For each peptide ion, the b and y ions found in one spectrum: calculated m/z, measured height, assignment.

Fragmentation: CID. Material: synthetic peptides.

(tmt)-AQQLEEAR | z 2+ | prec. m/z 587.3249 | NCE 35
175.1190 ... 10 "y1"
246.1561 ... 51 "y2"
301.2073 ... 13 "b1"
309.1663 ... 1 "y5²⁺"
373.1956 ... 6 "y6²⁺"
375.1987 ... 22 "y3"
429.2659 ... 9 "b2"
437.2249 ... 2 "y7²⁺"
504.2412 ... 7 "y4"
557.3245 ... 41 "b3"
617.3253 ... 11 "y5"
670.4086 ... 22 "b4"
745.3839 ... 5 "y6"
799.4511 ... 44 "b5"
873.4424 ... 12 "y7"
928.4937 ... 100 "b6"
999.5308 ... 24 "b7"

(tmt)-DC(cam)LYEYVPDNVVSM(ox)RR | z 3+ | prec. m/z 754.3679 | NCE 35
439.2373 ... 100 "y7²⁺"
545.2771 ... 14 "y9²⁺"
618.3119 ... 14 "b3"
676.3430 ... 43 "y11²⁺"
910.4178 ... 71 "b5"
1073.4811 ... 43 "b6"
1172.5496 ... 57 "b7"
1384.6293 ... 57 "b9"

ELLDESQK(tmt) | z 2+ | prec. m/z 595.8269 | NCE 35
243.1339 ... 12 "b2"
356.2180 ... 8 "b3"
360.7081 ... 2 "y4²⁺"
376.2757 ... 100 "y1"
418.2216 ... 10 "y5²⁺"
471.2449 ... 12 "b4"
474.7636 ... 55 "y6²⁺"
504.3343 ... 43 "y2"
531.3057 ... 24 "y7²⁺"
591.3663 ... 34 "y3"
687.3196 ... 10 "b6"
720.4089 ... 15 "y4"
815.3781 ... 29 "b7"
835.4359 ... 39 "y5"
948.5200 ... 10 "y6"
1061.6040 ... 3 "y7"

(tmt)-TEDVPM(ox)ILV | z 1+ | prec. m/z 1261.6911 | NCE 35
460.2605 ... 7 "b2"
575.2874 ... 88 "b3"
588.3425 ... 5 "y5"
674.3558 ... 100 "b4"
687.4109 ... 2 "y6"
771.4086 ... 4 "b5"
918.4440 ... 10 "b6"
1031.5281 ... 38 "b7"
1144.6122 ... 54 "b8"

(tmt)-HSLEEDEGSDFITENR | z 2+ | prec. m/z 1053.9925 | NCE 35
367.2291 ... 17 "b1"
418.2045 ... 2 "y3"
454.2611 ... 8 "b2"
519.2521 ... 7 "y4"
567.3452 ... 7 "b3"
632.3362 ... 2 "y5"
664.7938 ... 9 "b10²⁺"
696.3878 ... 18 "b4"
738.3280 ... 4 "b11²⁺"
779.4046 ... 100 "y6"
794.8701 ... 3 "b12²⁺"
825.4304 ... 16 "b5"
827.3655 ... 2 "y14²⁺"
845.3939 ... 2 "b13²⁺"
870.8816 ... 3 "y15²⁺"
894.4316 ... 6 "y7"
940.4573 ... 87 "b6"
966.9366 ... 2 "b15²⁺"
981.4636 ... 3 "y8"
1038.4851 ... 27 "y9"
1069.4999 ... 16 "b7"
1126.5214 ... 4 "b8"
1167.5277 ... 62 "y10"
1213.5535 ... 4 "b9"
1282.5546 ... 14 "y11"
1328.5803 ... 63 "b10"
1411.5972 ... 9 "y12"
1475.6488 ... 7 "b11"
1540.6398 ... 3 "y13"
1588.7328 ... 10 "b12"
1653.7239 ... 9 "y14"
1689.7805 ... 1 "b13"
1740.7559 ... 25 "y15"
1818.8231 ... 5 "b14"
1932.8661 ... 6 "b15"

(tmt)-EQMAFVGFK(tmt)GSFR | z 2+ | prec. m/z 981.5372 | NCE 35
359.2128 ... 41 "b1"
466.2408 ... 17 "y4"
487.2714 ... 52 "b2"
514.2980 ... 3 "y7²⁺"
563.8322 ... 3 "y8²⁺"
618.3119 ... 55 "b3"
637.3664 ... 7 "y9²⁺"
672.8849 ... 10 "y10²⁺"
689.3490 ... 79 "b4"
738.4052 ... 7 "y11²⁺"
748.9204 ... 10 "b9²⁺"
777.4312 ... 14 "b10²⁺"
802.4344 ... 86 "y12²⁺"
820.9471 ... 14 "b11²⁺"
823.4988 ... 31 "y5"
836.4174 ... 100 "b5"
894.4814 ... 52 "b12²⁺"
935.4858 ... 93 "b6"
970.5671 ... 21 "y6"
992.5073 ... 24 "b7"
1027.5886 ... 100 "y7"
1126.6571 ... 62 "y8"
1139.5757 ... 14 "b8"
1273.7255 ... 76 "y9"
1344.7626 ... 72 "y10"
1475.8031 ... 31 "y11"
1496.8336 ... 14 "b9"
1553.8551 ... 3 "b10"
1603.8617 ... 31 "y12"
1787.9554 ... 17 "b12"

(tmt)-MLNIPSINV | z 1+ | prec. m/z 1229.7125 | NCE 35
361.2107 ... 4 "b1"
474.2948 ... 9 "b2"
529.2980 ... 5 "y5"
588.3377 ... 63 "b3"
642.3821 ... 2 "y6"
701.4218 ... 100 "b4"
798.4745 ... 2 "b5"
869.5091 ... 2 "y8"
885.5065 ... 13 "b6"
998.5906 ... 32 "b7"
1112.6335 ... 22 "b8"

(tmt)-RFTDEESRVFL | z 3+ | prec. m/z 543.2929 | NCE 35
279.1703 ... 5 "y2"
317.6974 ... 5 "b3²⁺"
375.2108 ... 100 "b4²⁺"
378.2387 ... 2 "y3"
386.2713 ... 5 "b1"
439.7321 ... 13 "b5²⁺"
497.7456 ... 3 "y8²⁺"
504.2534 ... 20 "b6²⁺"
533.3397 ... 3 "b2"
621.3719 ... 20 "y5"
625.8200 ... 2 "b8²⁺"
634.3874 ... 3 "b3"
675.3542 ... 3 "b9²⁺"
749.4144 ... 10 "b4"
750.4145 ... 13 "y6"
879.4570 ... 30 "y7"

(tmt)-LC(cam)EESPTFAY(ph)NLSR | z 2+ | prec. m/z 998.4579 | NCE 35
343.2543 ... 11 "b1"
375.2350 ... 3 "y3"
475.7102 ... 3 "y7²⁺"
489.2780 ... 3 "y4"
503.2849 ... 9 "b2"
574.7604 ... 38 "y9²⁺"
632.3275 ... 22 "b3"
732.3076 ... 5 "y5"
761.3701 ... 44 "b4"
803.3447 ... 8 "y6"
827.3344 ... 3 "y13²⁺"
848.4022 ... 40 "b5"
945.4549 ... 14 "b6"
950.4131 ... 100 "y7"
1046.5026 ... 8 "b7"
1051.4608 ... 12 "y8"
1148.5135 ... 31 "y9"
1193.5710 ... 9 "b8"
1235.5457 ... 22 "y10"
1264.6082 ... 7 "b9"
1364.5883 ... 4 "y11"
1493.6309 ... 1 "y12"
1507.6378 ... 4 "b10"
1621.6807 ... 4 "b11"
1653.6615 ... 46 "y13"
1734.7648 ... 3 "b12"
1821.7968 ... 4 "b13"

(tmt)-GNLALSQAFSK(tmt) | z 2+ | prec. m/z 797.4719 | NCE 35
287.1917 ... 7 "b1"
376.2757 ... 59 "y1"
401.2346 ... 38 "b2"
463.3078 ... 42 "y2"
505.2976 ... 7 "y7²⁺"
514.3187 ... 48 "b3"
540.8162 ... 2 "y8²⁺"
585.3558 ... 85 "b4"
610.3762 ... 44 "y3"
654.3797 ... 6 "y10²⁺"
681.4133 ... 51 "y4"
698.4398 ... 71 "b5"
785.4719 ... 40 "b6"
809.4719 ... 20 "y5"
896.5039 ... 100 "y6"
913.5305 ... 37 "b7"
984.5676 ... 36 "b8"
1009.5880 ... 68 "y7"
1080.6251 ... 46 "y8"
1131.6360 ... 31 "b9"
1193.7091 ... 12 "y9"
1218.6680 ... 18 "b10"
1307.7521 ... 6 "y10"